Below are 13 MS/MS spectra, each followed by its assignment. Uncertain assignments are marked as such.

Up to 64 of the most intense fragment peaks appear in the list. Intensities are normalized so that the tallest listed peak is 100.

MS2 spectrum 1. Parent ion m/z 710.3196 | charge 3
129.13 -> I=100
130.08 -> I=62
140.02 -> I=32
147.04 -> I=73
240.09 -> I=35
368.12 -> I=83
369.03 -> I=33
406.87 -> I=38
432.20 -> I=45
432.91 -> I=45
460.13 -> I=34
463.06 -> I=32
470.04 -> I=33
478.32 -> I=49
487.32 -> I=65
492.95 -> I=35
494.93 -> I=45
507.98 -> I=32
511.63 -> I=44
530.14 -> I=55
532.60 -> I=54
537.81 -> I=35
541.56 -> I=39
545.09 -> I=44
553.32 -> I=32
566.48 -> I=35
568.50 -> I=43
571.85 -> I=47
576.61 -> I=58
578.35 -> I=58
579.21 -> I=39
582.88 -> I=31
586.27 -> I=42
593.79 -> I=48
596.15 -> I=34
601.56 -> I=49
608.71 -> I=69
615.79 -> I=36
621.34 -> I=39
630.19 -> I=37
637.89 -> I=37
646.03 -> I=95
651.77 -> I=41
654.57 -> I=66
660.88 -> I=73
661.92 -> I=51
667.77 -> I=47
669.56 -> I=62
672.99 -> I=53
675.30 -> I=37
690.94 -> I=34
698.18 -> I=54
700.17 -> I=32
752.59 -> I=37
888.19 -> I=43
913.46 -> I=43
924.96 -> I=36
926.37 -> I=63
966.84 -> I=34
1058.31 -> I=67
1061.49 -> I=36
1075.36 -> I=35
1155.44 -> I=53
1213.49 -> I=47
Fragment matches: nothing assigned
Match: unassigned
Precursor neutral mass: 2127.937 Da

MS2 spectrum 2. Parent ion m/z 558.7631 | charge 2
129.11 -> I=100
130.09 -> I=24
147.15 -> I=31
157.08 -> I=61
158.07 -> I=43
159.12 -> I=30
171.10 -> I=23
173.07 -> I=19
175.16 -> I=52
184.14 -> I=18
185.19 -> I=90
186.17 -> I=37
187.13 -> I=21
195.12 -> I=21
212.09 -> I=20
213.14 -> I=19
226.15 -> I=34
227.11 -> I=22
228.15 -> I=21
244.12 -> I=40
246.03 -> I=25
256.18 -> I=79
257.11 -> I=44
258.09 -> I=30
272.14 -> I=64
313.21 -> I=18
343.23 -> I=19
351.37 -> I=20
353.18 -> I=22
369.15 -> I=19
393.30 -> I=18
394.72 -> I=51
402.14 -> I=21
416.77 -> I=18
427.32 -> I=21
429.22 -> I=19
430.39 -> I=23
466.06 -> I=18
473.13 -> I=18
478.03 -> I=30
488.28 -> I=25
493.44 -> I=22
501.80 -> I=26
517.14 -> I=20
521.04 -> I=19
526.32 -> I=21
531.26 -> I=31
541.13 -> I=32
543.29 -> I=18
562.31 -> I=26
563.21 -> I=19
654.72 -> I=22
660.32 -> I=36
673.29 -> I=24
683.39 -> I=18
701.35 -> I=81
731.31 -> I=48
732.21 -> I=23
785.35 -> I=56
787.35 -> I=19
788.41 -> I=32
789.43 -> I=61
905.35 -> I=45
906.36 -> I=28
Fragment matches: nothing assigned
Match: no confident match
Precursor neutral mass: 1115.512 Da

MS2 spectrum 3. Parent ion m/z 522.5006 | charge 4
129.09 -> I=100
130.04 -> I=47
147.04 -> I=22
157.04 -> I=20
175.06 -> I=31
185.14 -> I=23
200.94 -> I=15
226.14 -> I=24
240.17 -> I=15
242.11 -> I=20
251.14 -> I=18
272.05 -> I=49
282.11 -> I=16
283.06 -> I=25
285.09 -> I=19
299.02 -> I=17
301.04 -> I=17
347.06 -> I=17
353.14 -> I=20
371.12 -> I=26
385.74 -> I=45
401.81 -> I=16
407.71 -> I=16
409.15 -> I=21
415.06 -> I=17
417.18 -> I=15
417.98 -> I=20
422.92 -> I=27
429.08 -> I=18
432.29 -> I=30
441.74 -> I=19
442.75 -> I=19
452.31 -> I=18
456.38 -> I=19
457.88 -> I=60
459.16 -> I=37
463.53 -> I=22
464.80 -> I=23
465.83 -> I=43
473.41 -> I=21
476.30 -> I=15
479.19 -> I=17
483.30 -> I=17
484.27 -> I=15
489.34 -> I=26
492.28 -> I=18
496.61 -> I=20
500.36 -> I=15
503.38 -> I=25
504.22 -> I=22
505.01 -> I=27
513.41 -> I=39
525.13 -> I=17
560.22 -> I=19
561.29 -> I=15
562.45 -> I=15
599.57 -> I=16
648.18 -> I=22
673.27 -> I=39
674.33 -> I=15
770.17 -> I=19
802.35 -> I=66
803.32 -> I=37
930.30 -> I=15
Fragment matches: 175.06 is y1 +R, 673.27 is y6, 770.17 is y7 +P, 385.74 is y7²⁺, 599.57 is y12²⁺, 432.29 is y13³⁺ +P, 465.83 is y14³⁺ +T, 283.06 is b2 +TT[+79.9663], 157.04 is y1-H2O, 282.11 is b3-H3PO4, 185.14 is b2-H3PO4 or b4-H3PO4²⁺, 674.33 is y6 iso1
Match: TT[+79.9663]PSPKTPPGSGEPPKSGER
Estimated confidence: medium, 65%
Alternative assignments: TTPSPKT[+79.9663]PPGSGEPPKSGER (very low, 15%); T[+79.9663]TPSPKTPPGSGEPPKSGER (very low, 10%); TTPSPKTPPGS[+79.9663]GEPPKSGER (very low, 5%)
Same sequence; the site is what is uncertain.
Precursor neutral mass: 2085.973 Da

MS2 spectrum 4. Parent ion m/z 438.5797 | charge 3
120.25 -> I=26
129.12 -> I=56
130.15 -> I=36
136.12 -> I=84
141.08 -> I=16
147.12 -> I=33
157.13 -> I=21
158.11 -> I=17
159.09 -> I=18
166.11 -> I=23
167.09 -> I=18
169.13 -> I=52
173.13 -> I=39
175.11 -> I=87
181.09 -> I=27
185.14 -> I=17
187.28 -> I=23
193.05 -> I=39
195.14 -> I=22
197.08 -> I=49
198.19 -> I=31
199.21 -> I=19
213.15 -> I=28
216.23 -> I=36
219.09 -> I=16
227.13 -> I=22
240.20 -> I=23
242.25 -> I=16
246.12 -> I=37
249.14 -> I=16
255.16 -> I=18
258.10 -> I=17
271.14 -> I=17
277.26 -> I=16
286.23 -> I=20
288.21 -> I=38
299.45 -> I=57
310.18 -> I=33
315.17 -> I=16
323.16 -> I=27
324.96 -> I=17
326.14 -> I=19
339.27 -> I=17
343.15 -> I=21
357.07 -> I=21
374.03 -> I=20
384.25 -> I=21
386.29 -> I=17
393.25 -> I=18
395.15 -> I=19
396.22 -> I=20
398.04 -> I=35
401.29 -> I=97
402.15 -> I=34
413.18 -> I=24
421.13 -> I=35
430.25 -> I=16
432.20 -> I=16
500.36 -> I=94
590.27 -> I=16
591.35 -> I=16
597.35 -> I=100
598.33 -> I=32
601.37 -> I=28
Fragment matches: nothing assigned
Match: unassigned
Precursor neutral mass: 1312.717 Da

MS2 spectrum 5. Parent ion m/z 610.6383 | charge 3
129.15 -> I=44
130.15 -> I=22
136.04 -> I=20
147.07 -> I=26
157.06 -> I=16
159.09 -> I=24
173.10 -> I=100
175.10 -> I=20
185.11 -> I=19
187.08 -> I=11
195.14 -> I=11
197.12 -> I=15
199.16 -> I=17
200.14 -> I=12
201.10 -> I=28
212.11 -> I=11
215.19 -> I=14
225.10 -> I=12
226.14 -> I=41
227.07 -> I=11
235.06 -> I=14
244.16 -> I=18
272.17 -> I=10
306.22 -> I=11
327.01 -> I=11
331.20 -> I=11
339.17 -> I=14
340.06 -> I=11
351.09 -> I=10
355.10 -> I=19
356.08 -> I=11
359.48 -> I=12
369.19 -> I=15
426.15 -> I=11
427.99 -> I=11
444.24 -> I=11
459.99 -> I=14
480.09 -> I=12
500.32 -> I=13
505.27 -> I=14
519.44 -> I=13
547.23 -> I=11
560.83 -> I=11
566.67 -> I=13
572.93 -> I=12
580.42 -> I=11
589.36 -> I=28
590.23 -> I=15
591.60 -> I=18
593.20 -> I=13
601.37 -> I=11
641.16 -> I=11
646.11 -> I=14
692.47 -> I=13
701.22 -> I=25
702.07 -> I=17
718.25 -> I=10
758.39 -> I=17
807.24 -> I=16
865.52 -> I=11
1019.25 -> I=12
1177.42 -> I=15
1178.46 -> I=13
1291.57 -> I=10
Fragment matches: nothing assigned
Match: none found
Precursor neutral mass: 1828.893 Da

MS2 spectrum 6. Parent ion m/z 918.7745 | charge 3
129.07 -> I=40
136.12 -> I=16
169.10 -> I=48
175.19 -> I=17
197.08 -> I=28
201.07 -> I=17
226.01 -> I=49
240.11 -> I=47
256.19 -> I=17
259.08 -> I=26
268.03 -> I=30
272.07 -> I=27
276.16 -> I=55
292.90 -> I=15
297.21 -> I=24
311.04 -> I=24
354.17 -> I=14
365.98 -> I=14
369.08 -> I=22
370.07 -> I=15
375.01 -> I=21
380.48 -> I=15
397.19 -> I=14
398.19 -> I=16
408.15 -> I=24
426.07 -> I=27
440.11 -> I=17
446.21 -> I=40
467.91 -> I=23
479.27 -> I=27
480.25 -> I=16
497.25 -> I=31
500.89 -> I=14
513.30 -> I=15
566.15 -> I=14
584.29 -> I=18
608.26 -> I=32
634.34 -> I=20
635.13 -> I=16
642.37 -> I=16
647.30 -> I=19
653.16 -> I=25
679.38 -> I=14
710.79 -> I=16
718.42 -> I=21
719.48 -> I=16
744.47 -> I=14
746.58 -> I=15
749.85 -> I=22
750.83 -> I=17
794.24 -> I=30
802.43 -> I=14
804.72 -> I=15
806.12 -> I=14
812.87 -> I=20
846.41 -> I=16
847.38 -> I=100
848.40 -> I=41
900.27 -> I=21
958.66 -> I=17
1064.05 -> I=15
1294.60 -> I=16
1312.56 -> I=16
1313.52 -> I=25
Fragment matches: nothing assigned
Match: not identified
Precursor neutral mass: 2753.302 Da

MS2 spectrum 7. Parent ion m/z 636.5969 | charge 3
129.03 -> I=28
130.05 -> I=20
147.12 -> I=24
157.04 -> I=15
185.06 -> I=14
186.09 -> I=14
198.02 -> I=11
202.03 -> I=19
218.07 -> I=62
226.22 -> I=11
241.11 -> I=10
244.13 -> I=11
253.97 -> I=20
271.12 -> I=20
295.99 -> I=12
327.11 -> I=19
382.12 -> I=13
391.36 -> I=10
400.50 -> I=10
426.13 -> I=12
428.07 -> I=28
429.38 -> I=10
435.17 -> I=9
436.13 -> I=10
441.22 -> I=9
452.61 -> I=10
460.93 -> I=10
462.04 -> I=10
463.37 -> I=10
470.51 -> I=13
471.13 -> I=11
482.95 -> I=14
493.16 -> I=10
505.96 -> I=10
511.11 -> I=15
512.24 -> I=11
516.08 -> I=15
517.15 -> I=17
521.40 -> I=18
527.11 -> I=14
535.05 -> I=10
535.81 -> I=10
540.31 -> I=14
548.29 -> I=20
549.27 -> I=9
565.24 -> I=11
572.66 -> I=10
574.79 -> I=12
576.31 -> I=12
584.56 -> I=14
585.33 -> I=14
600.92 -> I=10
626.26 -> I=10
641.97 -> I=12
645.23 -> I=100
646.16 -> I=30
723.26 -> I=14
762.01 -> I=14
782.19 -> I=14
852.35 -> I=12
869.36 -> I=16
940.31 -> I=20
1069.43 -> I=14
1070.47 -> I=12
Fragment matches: 147.12 is y1 +K, 218.07 is y2 +A, 548.29 is y5 +SQD, 645.23 is y6 +P, 782.19 is y7 +H, 869.36 is y8 +S, 435.17 is y8²⁺, 940.31 is y9 +A, 1069.43 is y10 +E, 641.97 is y12²⁺ +NV, 202.03 is b2 +SN, 129.03 is y1-H2O, 852.35 is y8-NH3, 271.12 is b3-H3PO4, 549.27 is y5 iso1, 646.16 is y6 iso1, 1070.47 is y10 iso1
Match: SNS[+79.9663]QENVEASHPSQDAK
Estimated confidence: fairly high, 85%
Alternative assignments: S[+79.9663]NSQENVEASHPSQDAK (very low, 15%)
Same sequence; the site is what is uncertain.
Modified residues: phosphorylation on S3 | Cleavages seen: 10 of 16 | Precursor neutral mass: 1906.769 Da

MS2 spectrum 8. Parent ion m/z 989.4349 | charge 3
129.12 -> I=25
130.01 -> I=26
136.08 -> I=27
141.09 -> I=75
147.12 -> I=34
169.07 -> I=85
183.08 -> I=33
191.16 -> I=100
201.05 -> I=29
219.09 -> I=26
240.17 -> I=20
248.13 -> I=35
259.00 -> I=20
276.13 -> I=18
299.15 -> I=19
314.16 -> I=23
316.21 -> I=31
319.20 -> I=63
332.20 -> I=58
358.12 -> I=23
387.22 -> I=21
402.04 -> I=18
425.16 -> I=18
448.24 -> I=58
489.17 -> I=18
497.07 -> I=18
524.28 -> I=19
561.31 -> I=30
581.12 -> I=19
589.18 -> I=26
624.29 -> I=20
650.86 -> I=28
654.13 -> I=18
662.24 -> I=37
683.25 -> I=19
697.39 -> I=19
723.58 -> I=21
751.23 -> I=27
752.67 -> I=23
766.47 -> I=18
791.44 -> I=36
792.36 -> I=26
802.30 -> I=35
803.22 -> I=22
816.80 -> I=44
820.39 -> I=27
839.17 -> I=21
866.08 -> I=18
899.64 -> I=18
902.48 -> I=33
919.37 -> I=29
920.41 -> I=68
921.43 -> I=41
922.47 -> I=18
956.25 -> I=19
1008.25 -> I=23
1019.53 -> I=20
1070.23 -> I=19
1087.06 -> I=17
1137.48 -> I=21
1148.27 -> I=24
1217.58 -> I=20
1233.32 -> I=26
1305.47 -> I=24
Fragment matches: 147.12 is y1 +K, 248.13 is y2 +T, 319.20 is y3 +A, 448.24 is y4 +E, 561.31 is y5 +I, 662.24 is y6 +T, 791.44 is y7 +E, 920.41 is y8 +E, 1019.53 is y9 +V, 219.09 is b2 +AF, 316.21 is b3 +P, 387.22 is b4 +A, 1137.48 is b10, 129.12 is y1-H2O, 902.48 is y8-H2O, 1217.58 is y11-H3PO4, 802.30 is y14-H3PO4²⁺, 201.05 is b2-H2O, 191.16 is a2, 136.08 is imm. Y, 921.43 is y8 iso1
Match: AFPAYYTSHVQEEQS[+79.9663]EVEETIEATK
Estimated confidence: low, 55%
Alternative assignments: AFPAYYTS[+79.9663]HVQEEQSEVEETIEATK (very low, 15%); AFPAYYT[+79.9663]SHVQEEQSEVEETIEATK (very low, 15%); AFPAYY[+79.9663]TSHVQEEQSEVEETIEATK (very low, 5%)
Same sequence; the site is what is uncertain.
Precursor neutral mass: 2965.283 Da

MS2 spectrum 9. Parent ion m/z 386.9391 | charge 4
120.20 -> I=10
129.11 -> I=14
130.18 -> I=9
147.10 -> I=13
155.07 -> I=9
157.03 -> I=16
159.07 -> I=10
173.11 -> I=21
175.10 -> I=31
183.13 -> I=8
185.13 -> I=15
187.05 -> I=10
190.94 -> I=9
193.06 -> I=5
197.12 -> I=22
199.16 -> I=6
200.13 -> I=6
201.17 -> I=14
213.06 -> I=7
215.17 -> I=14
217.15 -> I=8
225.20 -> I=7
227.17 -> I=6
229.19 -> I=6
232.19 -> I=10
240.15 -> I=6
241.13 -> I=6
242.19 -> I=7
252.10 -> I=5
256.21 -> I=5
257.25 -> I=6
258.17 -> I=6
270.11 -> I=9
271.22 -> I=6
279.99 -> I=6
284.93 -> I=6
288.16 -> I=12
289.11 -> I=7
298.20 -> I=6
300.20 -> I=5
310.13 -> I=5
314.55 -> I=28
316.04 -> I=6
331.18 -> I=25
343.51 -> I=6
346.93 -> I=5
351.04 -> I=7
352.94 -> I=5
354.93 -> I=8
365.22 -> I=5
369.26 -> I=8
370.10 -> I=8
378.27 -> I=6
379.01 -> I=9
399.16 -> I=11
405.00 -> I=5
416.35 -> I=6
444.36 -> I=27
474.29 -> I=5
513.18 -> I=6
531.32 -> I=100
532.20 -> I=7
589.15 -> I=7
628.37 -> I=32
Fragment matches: 175.10 is y1 +R, 215.17 is y3²⁺ +SS[+79.9663], 399.16 is y7²⁺, 370.10 is b4, 157.03 is y1-H2O, 331.18 is y3-H3PO4, 444.36 is y4-H3PO4, 628.37 is y6-H3PO4, 129.11 is a1
Match: RAAAKCM[+15.9949]AALISS[+79.9663]R
Estimated confidence: very low, 35%
Alternative assignments: RAAAKCM[+15.9949]AALIS[+79.9663]SR (very low, 20%)
Same sequence; the site is what is uncertain.
Precursor neutral mass: 1543.727 Da

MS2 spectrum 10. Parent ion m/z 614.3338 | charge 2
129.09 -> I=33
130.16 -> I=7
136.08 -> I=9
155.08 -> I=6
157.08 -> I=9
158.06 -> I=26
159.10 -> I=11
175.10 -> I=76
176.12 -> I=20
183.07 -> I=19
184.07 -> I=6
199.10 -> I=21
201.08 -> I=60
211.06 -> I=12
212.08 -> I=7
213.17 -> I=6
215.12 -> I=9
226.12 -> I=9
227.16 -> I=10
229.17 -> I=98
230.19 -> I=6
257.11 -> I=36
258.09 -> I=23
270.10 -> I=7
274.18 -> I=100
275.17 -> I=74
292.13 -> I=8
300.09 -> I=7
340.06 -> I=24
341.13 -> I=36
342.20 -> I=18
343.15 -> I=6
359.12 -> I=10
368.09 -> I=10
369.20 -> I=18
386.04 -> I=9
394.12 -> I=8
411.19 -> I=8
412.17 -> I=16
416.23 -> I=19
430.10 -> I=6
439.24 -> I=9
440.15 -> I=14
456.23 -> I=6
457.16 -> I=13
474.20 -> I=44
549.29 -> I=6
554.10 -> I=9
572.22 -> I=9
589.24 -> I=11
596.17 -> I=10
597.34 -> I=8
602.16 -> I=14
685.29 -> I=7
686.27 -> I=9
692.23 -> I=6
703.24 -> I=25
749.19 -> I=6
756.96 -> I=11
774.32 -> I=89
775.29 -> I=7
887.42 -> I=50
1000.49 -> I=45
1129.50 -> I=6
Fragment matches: 175.10 is y1 +R, 774.32 is y5, 887.42 is y6 +L, 1000.49 is y7 +L, 227.16 is b2 +LL, 157.08 is y1-H2O, 158.06 is y1-NH3, 229.17 is y2-NH3, 199.10 is a2, 775.29 is y5 iso1
Match: LLLLERY[+79.9663]AR at M+1
Estimated confidence: fairly high, 90%
Modified residues: phosphorylation on Y7 | Cleavages seen: 4 of 8 | Precursor neutral mass: 1226.653 Da (M+1 peak)

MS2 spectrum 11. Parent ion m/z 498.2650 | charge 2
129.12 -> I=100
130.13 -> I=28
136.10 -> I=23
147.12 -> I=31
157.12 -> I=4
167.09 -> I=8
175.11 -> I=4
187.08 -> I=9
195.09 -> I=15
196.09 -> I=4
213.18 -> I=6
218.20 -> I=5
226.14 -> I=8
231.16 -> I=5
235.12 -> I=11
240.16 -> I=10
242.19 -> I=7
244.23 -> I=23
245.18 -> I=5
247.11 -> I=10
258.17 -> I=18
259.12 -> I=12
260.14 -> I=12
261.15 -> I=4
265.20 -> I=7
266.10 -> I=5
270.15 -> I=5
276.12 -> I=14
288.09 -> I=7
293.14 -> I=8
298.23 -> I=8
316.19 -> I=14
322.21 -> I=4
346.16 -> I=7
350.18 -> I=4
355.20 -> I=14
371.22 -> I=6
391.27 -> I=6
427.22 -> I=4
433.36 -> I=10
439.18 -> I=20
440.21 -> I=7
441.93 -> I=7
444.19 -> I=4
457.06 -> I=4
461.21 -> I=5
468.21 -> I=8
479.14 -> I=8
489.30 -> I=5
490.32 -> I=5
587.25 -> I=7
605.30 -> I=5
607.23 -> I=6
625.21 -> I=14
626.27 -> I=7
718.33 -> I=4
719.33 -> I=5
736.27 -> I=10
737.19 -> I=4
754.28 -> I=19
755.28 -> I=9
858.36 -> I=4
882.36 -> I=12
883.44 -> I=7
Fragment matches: 147.12 is y1 +K, 276.12 is y2 +E, 439.18 is y3 +Y, 625.21 is y4 +W, 754.28 is y5 +E, 882.36 is y6 +K, 242.19 is b2 +IK, 371.22 is b3 +E, 129.12 is y1-H2O, 258.17 is y2-H2O, 607.23 is y4-H2O, 736.27 is y5-H2O, 489.30 is parent-H2O²⁺, 136.10 is imm. Y, 440.21 is y3 iso1, 626.27 is y4 iso1, 755.28 is y5 iso1, 883.44 is y6 iso1
Match: IKEWYEK
Estimated confidence: fairly high, 90%
Modified residues: none | Cleavages seen: 6 of 6 | Precursor neutral mass: 994.515 Da

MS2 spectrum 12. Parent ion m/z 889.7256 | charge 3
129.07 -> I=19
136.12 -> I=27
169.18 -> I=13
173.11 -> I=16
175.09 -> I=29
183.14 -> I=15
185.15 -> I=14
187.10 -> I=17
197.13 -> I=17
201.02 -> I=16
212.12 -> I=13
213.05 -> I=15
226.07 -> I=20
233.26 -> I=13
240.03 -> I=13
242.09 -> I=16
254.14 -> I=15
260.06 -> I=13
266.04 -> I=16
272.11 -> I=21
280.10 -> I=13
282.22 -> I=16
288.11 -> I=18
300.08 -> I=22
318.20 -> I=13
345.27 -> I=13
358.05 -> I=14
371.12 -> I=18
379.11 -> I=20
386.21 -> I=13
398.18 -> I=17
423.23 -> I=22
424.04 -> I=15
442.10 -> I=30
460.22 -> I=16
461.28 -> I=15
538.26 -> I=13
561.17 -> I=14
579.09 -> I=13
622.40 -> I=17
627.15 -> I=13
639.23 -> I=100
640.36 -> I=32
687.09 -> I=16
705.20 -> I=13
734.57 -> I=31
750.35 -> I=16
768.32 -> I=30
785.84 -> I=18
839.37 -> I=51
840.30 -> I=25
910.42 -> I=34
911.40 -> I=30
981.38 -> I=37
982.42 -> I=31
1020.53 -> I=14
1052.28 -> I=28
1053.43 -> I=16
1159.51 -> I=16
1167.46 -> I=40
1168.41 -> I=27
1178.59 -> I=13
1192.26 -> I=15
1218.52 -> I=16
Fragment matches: 175.09 is y1 +R, 379.11 is y3 +GF, 639.23 is y5 +PY, 768.32 is y6 +E, 839.37 is y7 +A, 910.42 is y8 +A, 981.38 is y9 +A, 1167.46 is y11 +DA, 318.20 is b3 +EST, 460.22 is b5 +AA, 300.08 is b3-H2O, 371.12 is b4-H2O, 442.10 is b5-H2O, 136.12 is imm. Y, 640.36 is y5 iso1, 840.30 is y7 iso1, 1168.41 is y11 iso1
Match: ESTAAYQTSSS[+79.9663]PPIDAAAAEPYGFR
Estimated confidence: low, 55%
Alternative assignments: ESTAAYQTS[+79.9663]SSPPIDAAAAEPYGFR (very low, 15%); ESTAAYQT[+79.9663]SSSPPIDAAAAEPYGFR (very low, 15%); ESTAAYQTSS[+79.9663]SPPIDAAAAEPYGFR (very low, 15%)
Same sequence; the site is what is uncertain.
Precursor neutral mass: 2666.155 Da

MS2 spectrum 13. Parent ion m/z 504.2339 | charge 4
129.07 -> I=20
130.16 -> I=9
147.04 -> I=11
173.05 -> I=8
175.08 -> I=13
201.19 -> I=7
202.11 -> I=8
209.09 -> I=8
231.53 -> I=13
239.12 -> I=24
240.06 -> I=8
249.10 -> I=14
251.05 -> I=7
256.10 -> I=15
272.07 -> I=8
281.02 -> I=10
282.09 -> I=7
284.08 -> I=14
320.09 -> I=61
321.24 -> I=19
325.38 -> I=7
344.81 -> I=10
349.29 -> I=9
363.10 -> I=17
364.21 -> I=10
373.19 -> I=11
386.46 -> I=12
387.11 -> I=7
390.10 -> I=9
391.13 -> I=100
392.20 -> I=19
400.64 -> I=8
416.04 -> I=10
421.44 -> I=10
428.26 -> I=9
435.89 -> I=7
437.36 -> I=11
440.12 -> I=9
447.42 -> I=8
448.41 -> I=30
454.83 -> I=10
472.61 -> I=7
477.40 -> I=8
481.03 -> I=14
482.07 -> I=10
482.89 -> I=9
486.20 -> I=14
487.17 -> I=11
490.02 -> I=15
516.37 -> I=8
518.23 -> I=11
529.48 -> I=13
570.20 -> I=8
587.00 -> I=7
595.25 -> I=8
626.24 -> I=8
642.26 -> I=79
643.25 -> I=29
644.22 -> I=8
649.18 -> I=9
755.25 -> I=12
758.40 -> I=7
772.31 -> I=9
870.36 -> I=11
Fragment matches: 147.04 is y1 +K, 284.08 is y2 +H, 518.23 is y4 +PH, 870.36 is y7 +GQS[+79.9663], 435.89 is y7²⁺, 486.20 is y8²⁺ +T, 391.13 is y10³⁺ +NS, 256.10 is b2 +VR, 440.12 is b4 +PS, 642.26 is b6 +SD, 755.25 is b7 +L, 772.31 is y7-H3PO4, 239.12 is b2-NH3, 129.07 is y1-H2O or b2²⁺, 643.25 is b6 iso1
Match: VRPSSDLSNSTGQS[+79.9663]PHHK
Estimated confidence: high, 99%
Modified residues: phosphorylation on S14 | Cleavages seen: 10 of 17 | Precursor neutral mass: 2012.906 Da

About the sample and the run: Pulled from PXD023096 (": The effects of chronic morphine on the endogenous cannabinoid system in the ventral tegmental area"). Species: Rattus norvegicus. The instrument used was Orbitrap Fusion Lumos. Fragment tolerance: 0.5 m/z.